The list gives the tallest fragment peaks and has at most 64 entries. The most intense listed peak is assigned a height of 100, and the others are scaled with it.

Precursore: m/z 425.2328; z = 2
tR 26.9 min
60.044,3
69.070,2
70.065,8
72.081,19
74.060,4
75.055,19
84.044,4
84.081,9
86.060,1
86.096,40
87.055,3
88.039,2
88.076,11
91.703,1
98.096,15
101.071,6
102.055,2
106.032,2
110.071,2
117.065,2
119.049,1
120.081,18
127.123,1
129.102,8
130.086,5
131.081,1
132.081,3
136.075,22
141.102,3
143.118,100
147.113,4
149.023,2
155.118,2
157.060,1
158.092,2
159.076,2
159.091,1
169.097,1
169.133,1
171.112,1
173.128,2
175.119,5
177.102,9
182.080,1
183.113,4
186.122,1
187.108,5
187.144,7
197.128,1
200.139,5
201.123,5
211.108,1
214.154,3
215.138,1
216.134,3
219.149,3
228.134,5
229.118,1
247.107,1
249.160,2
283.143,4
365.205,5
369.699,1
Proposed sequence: unidentified
Neutral mass: 848.451 Da

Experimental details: Proteins were proteolysed with trypsin. Ion dissociation was performed by HCD.